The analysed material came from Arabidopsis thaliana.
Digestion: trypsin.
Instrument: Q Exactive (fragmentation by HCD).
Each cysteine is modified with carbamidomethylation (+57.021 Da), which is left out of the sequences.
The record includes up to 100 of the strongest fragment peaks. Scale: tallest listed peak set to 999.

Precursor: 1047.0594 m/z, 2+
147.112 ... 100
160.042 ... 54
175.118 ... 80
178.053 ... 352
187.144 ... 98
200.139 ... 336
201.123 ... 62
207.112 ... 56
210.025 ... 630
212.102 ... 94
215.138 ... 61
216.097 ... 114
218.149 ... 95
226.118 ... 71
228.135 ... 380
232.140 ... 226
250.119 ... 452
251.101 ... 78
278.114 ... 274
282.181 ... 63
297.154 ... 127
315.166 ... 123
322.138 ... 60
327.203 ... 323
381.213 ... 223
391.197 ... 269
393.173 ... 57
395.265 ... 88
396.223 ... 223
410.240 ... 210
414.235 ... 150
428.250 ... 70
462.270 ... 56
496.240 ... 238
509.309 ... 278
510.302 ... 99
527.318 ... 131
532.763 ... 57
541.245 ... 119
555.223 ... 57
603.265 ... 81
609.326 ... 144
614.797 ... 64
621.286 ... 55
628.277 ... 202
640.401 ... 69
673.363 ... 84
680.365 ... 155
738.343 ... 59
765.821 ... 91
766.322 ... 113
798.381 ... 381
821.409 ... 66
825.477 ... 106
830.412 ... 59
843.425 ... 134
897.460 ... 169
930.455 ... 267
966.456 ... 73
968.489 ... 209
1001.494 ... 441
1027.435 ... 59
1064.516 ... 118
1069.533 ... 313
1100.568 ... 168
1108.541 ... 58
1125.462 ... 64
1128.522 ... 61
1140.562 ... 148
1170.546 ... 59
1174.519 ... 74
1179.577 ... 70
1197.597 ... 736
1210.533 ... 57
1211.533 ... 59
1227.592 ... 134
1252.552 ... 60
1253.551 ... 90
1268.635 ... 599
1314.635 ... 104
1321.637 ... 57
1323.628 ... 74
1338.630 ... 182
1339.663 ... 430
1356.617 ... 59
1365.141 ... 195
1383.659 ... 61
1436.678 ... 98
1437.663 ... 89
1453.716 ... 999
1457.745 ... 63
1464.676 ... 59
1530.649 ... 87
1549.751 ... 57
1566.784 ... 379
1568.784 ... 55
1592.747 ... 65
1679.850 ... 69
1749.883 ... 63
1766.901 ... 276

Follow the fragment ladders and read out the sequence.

At charge 2+, a precursor m/z of 1047.0594 gives a neutral mass of 2092.104 Da.

y ladder as read from the C-terminus, with water plus a proton (19.018) as the base:
y1 175.118: +156.100 = R
y2 232.140: +57.022 = G
y? 541.245: +309.105 = a stretch of undetermined residues
y? 628.277: +87.032 = S
y? 798.381: +170.104 = a gap consistent with A + V, or G + L/I
y? 897.460: +99.079 = V
y? 968.489: +71.029 = A
y? 1069.533: +101.044 = T
y? 1140.562: +71.029 = A
y? 1197.597: +57.035 = G
y? 1268.635: +71.038 = A
y? 1339.663: +71.028 = A
y? 1453.716: +114.053 = N
y? 1566.784: +113.068 = L/I
y? 1679.850: +113.066 = L/I
y? 1766.901: +87.051 = S
Last y -> MH+ (whole peptide): 326.21 = a stretch of undetermined residues

Series: b; read from: N-terminus; start: a proton (1.007):
b2 228.135: +227.128 = a gap consistent with A + R, or L/I + N, or Q + V
b3 327.203: +99.068 = V
b4 414.235: +87.032 = S
b5 527.318: +113.083 = L/I
b6 640.401: +113.083 = L/I
b8 825.477: +185.076 = a gap consistent with A + N, or G + Q

Sequence with mass gaps: (227.128 Da)VSLLNAAGATAV(170.104 Da)S(309.105 Da)GR. Mass does not tell L from I, so L stands for either.

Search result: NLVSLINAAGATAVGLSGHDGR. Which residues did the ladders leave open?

NL accounts for the 227.128 gap (calc. 227.127).
GL accounts for the 170.104 gap (calc. 170.106).
GHD accounts for the 309.105 gap (calc. 309.107).
The whole peptide comes to 2092.103 Da, against 2092.104 measured.

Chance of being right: 99%
Peaks accounted for:
175.118: y1
200.139: a2
201.123: internal SL
228.135: b2
232.140: y2
315.166: internal GLSG
327.203: b3
396.223: b4-H2O
414.235: b4
428.250: internal SLIN
509.309: b5-H2O
527.318: b5
541.245: y5
628.277: y6
640.401: b6
798.381: y8
825.477: b8
897.460: y9
968.489: y10
1069.533: y11
1140.562: y12
1179.577: y13-H2O
1197.597: y13
1268.635: y14
1321.637: y15-H2O
1339.663: y15
1436.678: y16-NH3
1453.716: y16
1549.751: y17-NH3
1566.784: y17
1679.850: y18
1749.883: y19-NH3
1766.901: y19